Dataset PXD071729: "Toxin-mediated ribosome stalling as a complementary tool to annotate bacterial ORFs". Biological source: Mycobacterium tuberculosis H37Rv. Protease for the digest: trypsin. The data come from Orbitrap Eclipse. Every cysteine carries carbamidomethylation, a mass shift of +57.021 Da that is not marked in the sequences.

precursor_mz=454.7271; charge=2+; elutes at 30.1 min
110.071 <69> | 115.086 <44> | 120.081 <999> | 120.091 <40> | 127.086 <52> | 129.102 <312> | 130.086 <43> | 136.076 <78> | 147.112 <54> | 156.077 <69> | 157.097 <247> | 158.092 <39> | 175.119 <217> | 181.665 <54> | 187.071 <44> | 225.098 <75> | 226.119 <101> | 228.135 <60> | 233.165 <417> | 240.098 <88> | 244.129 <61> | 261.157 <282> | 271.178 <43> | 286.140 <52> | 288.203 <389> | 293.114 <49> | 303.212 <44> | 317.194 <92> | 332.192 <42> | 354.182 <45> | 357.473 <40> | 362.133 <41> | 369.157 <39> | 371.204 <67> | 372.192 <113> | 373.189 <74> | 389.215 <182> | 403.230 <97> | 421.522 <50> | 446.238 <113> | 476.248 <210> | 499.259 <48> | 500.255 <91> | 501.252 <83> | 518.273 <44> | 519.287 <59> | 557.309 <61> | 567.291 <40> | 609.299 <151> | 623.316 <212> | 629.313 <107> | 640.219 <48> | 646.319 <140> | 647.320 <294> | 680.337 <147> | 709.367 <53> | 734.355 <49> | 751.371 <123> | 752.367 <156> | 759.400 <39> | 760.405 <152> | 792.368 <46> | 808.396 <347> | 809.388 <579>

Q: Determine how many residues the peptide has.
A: Its length is 8 residues.

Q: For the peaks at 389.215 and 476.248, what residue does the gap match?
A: With a residue mass of 87.032, serine (S) matches the gap of 87.033.

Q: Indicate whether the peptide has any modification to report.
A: Nope.

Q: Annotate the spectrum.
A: 175.12: y1+, 389.22: y3+, 476.25: y4+, 187.07: b2+, 158.09: y1-NH3+, 371.20: y3-H2O+, 372.19: y3-NH3+, 557.31: y5-H2O+, 120.08: imm(F)

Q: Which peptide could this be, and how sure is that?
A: DAFVSDVR (very likely, 85%); else DAVFSDVR (long shot, 5%)
These differ by one swap of neighbours.